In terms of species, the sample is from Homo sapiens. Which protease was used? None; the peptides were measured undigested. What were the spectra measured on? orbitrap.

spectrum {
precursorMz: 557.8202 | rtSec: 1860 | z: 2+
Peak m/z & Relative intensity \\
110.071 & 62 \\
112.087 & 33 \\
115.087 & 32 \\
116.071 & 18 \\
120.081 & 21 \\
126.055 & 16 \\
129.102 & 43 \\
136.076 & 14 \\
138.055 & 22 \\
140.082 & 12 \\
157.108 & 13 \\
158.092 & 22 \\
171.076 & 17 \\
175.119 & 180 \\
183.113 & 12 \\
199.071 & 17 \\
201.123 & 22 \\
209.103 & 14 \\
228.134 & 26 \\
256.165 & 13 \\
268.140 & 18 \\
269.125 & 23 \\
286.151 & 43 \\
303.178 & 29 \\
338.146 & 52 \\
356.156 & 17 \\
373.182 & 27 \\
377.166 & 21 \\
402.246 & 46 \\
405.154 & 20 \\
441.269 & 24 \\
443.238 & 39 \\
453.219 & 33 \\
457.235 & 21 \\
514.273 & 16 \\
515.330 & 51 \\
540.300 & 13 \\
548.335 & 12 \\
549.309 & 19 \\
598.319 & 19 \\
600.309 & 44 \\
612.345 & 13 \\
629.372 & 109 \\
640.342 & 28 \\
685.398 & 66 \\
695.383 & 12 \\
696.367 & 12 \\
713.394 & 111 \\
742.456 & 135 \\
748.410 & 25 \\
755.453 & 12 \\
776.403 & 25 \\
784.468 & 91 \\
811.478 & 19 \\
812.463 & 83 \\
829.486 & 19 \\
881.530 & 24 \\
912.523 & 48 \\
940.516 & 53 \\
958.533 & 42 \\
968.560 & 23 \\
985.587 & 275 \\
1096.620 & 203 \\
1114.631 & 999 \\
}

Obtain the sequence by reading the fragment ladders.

The precursor ion (m/z 557.8202, charge 2+) has a neutral mass of 1113.626 Da.

y ladder (C-terminus first), start = water + proton (19.018):
y1 175.119: +156.101 = R
y2 303.178: +128.059 = Q
y3 402.246: +99.068 = V
y4 515.330: +113.084 = L/I
y5 629.372: +114.042 = N
y6 742.456: +113.084 = L/I
y8 985.587: +243.131 = a gap that fits D + K, or R + S (order open)
Beyond the last y ion, up to the whole peptide (MH+): 129.05 = E

b-ion series, N-terminus onward, starting at 1.007 (a proton):
b? 373.182: +372.175 = perhaps W + W
b? 600.309: +227.127 = a gap that fits A + R, or L/I + N, or Q + V (order open)
b? 713.394: +113.085 = L/I
b? 812.463: +99.069 = V
b? 940.516: +128.053 = Q
From the last b ion up to MH+ less water: 156.11 = R

Sequence with mass gaps: E[243.131]LNLVQR. L is written for L/I.

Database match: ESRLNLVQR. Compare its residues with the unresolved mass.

SR accounts for the 243.131 gap (calc. 243.133).
The whole peptide comes to 1113.625 Da, against 1113.626 measured.

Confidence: 99%
Fragment assignments:
- 112.087: immonium R-NH3
- 157.108: y1-H2O
- 158.092: y1-NH3
- 175.119: y1
- 199.071: b2-H2O
- 286.151: y2-NH3
- 303.178: y2
- 356.156: b3-NH3
- 373.182: b3
- 402.246: y3
- 441.269: y7-NH3^2
- 515.330: y4
- 549.309: p-NH3^2
- 600.309: b5
- 612.345: y5-NH3
- 629.372: y5
- 685.398: a6
- 695.383: b6-H2O
- 696.367: b6-NH3
- 713.394: b6
- 742.456: y6
- 784.468: a7
- 812.463: b7
- 881.530: y7-NH3
- 912.523: a8
- 940.516: b8
- 968.560: y8-NH3
- 985.587: y8
- 1114.631: p